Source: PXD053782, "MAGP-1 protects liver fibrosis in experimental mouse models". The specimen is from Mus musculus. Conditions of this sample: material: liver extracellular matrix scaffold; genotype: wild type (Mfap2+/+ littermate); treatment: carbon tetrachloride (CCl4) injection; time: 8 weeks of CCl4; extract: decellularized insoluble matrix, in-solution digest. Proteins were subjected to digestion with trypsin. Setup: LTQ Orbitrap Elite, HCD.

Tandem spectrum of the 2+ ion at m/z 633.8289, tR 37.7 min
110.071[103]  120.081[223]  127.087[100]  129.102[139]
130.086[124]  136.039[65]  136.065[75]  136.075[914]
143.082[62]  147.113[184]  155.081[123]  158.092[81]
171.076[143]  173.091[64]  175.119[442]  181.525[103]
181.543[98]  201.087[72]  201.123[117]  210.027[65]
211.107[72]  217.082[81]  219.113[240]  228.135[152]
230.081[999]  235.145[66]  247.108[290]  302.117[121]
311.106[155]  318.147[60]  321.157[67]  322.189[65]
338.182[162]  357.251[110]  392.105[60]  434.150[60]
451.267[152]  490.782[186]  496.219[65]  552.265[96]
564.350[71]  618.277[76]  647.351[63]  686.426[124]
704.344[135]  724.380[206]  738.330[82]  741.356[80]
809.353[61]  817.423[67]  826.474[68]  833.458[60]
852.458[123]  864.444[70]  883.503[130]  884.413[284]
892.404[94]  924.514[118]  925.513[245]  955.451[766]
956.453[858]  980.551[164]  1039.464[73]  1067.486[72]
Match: (fo)-C(cam)LIHEGATPIK - outside chance
Precursor neutral mass: 1265.643 Da
Assignments:
110.071[103] [imm(H)]  120.081[223] [unassigned]  127.087[100] [unassigned]  129.102[139] [y1-H2O]
130.086[124] [y1-NH3]  136.039[65] [unassigned]  136.065[75] [unassigned]  136.075[914] [unassigned]
143.082[62] [unassigned]  147.113[184] [y1]  155.081[123] [unassigned]  158.092[81] [unassigned]
171.076[143] [unassigned]  173.091[64] [unassigned]  175.119[442] [unassigned]  181.525[103] [unassigned]
181.543[98] [unassigned]  201.087[72] [unassigned]  201.123[117] [unassigned]  210.027[65] [unassigned]
211.107[72] [unassigned]  217.082[81] [unassigned]  219.113[240] [unassigned]  228.135[152] [unassigned]
230.081[999] [unassigned]  235.145[66] [unassigned]  247.108[290] [unassigned]  302.117[121] [b2]
311.106[155] [unassigned]  318.147[60] [unassigned]  321.157[67] [unassigned]  322.189[65] [unassigned]
338.182[162] [unassigned]  357.251[110] [y3]  392.105[60] [unassigned]  434.150[60] [unassigned]
451.267[152] [unassigned]  490.782[186] [unassigned]  496.219[65] [unassigned]  552.265[96] [b4]
564.350[71] [unassigned]  618.277[76] [unassigned]  647.351[63] [unassigned]  686.426[124] [unassigned]
704.344[135] [unassigned]  724.380[206] [unassigned]  738.330[82] [b6]  741.356[80] [unassigned]
809.353[61] [b7]  817.423[67] [unassigned]  826.474[68] [unassigned]  833.458[60] [unassigned]
852.458[123] [y8]  864.444[70] [unassigned]  883.503[130] [unassigned]  884.413[284] [unassigned]
892.404[94] [b8-H2O]  924.514[118] [unassigned]  925.513[245] [unassigned]  955.451[766] [unassigned]
956.453[858] [unassigned]  980.551[164] [unassigned]  1039.464[73] [unassigned]  1067.486[72] [unassigned]